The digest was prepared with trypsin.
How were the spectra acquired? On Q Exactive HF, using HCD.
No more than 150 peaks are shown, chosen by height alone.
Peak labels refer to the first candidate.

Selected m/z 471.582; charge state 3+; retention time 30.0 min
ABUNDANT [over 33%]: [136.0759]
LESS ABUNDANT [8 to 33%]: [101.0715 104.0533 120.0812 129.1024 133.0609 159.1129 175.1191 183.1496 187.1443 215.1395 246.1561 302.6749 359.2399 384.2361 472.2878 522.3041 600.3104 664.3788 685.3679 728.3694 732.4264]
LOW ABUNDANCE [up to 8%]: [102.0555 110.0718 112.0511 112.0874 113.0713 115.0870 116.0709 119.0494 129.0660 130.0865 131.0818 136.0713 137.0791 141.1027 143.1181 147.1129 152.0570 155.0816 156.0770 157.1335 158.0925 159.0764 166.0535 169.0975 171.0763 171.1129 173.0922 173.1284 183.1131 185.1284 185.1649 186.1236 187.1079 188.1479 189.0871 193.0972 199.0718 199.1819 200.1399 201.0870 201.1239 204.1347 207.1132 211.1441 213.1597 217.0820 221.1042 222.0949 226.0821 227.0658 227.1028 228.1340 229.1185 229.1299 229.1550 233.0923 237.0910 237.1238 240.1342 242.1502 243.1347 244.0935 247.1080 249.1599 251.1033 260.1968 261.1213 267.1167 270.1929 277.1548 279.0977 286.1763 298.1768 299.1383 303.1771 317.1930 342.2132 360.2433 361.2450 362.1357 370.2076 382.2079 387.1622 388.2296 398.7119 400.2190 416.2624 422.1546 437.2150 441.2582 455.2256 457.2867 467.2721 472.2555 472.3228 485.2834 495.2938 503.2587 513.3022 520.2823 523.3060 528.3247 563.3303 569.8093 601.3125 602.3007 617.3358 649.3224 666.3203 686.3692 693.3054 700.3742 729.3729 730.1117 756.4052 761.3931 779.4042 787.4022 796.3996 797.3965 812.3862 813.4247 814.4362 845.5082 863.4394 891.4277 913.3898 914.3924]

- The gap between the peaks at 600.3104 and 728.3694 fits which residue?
  The residue matching the gap of 128.0590 is glutamine (Q), residue mass 128.0586.

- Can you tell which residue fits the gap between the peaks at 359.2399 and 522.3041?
  The gap amounts to 163.0642; the matching residue is tyrosine (Y) at residue mass 163.0633.

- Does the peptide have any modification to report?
  No, none to report.

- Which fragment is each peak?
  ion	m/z
y1	175.1191
y2	246.1561
y3	359.2399
y4	522.3041
y5	685.3679
y6	813.4247
b2	270.1929
b3	384.2361
b4	485.2834
b5	600.3104
b6	728.3694
b7	891.4277
y1-NH3	158.0925
y2-NH3	229.1299
y3-NH3	342.2132
y6-NH3	796.3996
b4-H2O	467.2721
b7-H2O^2	437.2150
a4	457.2867
a6	700.3742
a7	863.4394
int LA-CO	157.1335
int LA	185.1284
int TD-CO	189.0871
int TD-H2O	199.0718
int IN-CO	200.1399
int TD	217.0820
int IN	228.1340
int DQ	244.0935
int YL-CO	249.1599
int YL	277.1548
Q immonium	101.0715
R-NH3 immonium	112.0874
Y immonium	136.0759
Y immonium isotope	137.0791
y3 isotope	360.2433
y4 isotope	523.3060
b5 isotope	601.3125
y5 isotope	686.3692
b6 isotope	729.3729
y6-NH3 isotope	797.3965

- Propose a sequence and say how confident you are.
  1) RINTDQYYLAR, 0.99

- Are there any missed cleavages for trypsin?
  Missed sites: 1, after R1.

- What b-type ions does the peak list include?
  b2, b3, b4, b5, b6 and b7.